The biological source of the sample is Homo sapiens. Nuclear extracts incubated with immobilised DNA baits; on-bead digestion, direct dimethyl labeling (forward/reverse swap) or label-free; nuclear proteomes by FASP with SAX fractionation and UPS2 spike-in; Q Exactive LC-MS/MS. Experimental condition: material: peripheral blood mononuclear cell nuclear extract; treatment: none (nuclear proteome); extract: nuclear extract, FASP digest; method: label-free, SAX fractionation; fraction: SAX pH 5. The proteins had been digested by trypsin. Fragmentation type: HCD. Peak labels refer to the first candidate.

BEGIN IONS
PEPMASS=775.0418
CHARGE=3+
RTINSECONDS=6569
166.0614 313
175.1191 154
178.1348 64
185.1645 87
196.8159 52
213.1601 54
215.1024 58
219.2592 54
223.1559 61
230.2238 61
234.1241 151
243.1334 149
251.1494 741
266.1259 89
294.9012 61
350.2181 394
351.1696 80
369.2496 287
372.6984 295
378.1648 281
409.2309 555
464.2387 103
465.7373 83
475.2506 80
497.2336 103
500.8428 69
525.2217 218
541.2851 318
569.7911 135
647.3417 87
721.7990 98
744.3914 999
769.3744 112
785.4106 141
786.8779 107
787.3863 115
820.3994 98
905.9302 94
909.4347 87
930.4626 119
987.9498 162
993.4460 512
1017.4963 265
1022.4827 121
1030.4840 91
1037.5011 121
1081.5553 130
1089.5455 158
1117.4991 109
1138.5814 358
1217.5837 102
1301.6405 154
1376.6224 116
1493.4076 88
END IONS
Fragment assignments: 175.12 (y1), 266.13 (b2), 372.70 (y6++), 409.23 (y3), 465.74 (y7++), 497.23 (b8++), 525.22 (b4), 647.34 (y5), 744.39 (y6), 769.37 (prec-NH3+++), 930.46 (y7), 993.45 (b8), 1017.50 (y8), 1217.58 (y10), 1376.62 (b12-NH3)
Match: HQVC[Carbamidomethyl]PELELEASWPTHPHR, 0.99
PTMs: carbamidomethylation on C4
Monoisotopic mass: 2322.0964 Da
Precursor error: +3.1 ppm
Explained intensity: 39%
Backbone bonds with an ion: 10 of 18
Species: Homo sapiens
Observed mass: 2322.104 Da
Residues whose order the peaks leave open: H1-Q2, V3-C4, P5-E8, E10-A11, T15-H16, P17-H18